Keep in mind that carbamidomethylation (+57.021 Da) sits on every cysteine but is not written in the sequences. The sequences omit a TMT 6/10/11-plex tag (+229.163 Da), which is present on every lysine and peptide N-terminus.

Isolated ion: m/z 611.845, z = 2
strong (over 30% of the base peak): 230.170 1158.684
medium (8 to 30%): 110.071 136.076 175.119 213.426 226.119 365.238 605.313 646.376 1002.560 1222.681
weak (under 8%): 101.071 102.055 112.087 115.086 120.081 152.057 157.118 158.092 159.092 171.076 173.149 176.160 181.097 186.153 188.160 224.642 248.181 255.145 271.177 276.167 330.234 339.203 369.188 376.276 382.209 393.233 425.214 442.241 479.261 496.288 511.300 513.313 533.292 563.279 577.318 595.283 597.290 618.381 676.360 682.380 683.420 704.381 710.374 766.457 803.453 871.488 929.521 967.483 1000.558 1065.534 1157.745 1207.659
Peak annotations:
- y1, 175.12
- y4, 513.31
- y6, 683.42
- b1, 393.23
- b3, 597.29
- b4, 710.37
- y1-NH3, 158.09
- y2-NH3, 271.18
- y4-NH3, 496.29
- y7-CH4SO, 766.46
- b3-CH4SO, 533.29
- b4-CH4SO, 646.38
- b6-CH4SO, 871.49
- a1, 365.24
- a4, 682.38
- p, 1222.68
- internal IPQ, 339.20
- imm. Q, 101.07
- imm. R-NH3, 112.09
- imm. Y, 136.08
- cleaved tag, 230.17
First choice: YM[Oxidation]GIPQIR
Posterior probability: 98%
PTMs: oxidation on M2; Calculated mass: 1221.6743 Da; Intensity explained: 40%; Bonds covered: 5 of 7; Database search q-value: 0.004; Taxon: Homo sapiens; Measured neutral mass: 1221.675 Da

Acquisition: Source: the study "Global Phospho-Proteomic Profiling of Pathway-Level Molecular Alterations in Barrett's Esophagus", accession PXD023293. The material is from Homo sapiens. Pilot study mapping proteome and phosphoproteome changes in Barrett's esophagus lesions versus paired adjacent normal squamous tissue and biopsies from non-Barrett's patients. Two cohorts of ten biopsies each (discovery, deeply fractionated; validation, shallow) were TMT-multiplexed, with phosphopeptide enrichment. Experimental condition: material: esophageal biopsy; multiplexed: Barrett's esophagus, paired adjacent normal and non-Barrett's control biopsies. Proteins were cut into peptides with trypsin. Which instrument? Q Exactive HF-X. Where isotope peaks gave a fragment's charge, it was converted to its singly charged m/z.